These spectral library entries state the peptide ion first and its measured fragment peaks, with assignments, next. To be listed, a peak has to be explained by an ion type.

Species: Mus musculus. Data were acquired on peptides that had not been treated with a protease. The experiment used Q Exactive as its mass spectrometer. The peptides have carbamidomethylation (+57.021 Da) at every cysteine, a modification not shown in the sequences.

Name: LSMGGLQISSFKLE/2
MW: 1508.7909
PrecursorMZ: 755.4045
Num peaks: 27
101.071 21 imm Q
102.055 29 imm E
104.053 49 imm M
120.081 100 imm F
143.118 13 internal GL-28
148.060 12 y1
171.113 13 internal GL
173.128 28 a2
183.113 12 b2-18
201.123 39 b2
228.134 17 internal GGL
242.149 12 internal LQ
243.132 12 y2-18
261.144 19 y2
276.171 19 internal FK
389.239 27 y3
428.195 15 b5-18
446.205 10 b5
536.312 11 y4
623.340 17 y5
669.337 10 b7-18
710.369 47 y6
823.458 27 y7
934.489 17 y8-17
951.510 19 y8
1178.635 22 y11
1309.684 20 y12
Match probability: 0.99

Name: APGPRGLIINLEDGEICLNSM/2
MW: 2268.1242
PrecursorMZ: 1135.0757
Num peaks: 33
133.042 11 imm C(cam)
202.081 17 internal NS
228.134 17 internal IN
246.126 23 internal IC-28
274.121 32 internal IC
333.121 11 y3-18
334.104 10 y3-17
351.131 11 y3
388.163 23 internal CLN
475.194 14 internal CLNS
607.219 16 y5-17
624.244 20 y5
649.377 10 b7
734.463 11 a8
762.458 28 b8
847.548 9 a9
875.542 41 b9
989.586 36 b10
1074.673 11 a11
1102.669 22 b11
1231.712 41 b12
1346.739 59 b13
1403.744 23 b14
1504.808 21 a15
1514.772 11 b15-18
1532.800 100 b15
1617.893 17 a16
1628.852 9 b16-17
1645.875 67 b16
1805.906 18 b17
2033.043 12 b19
2120.058 12 b20
2269.111 35 prec
Match probability: 0.90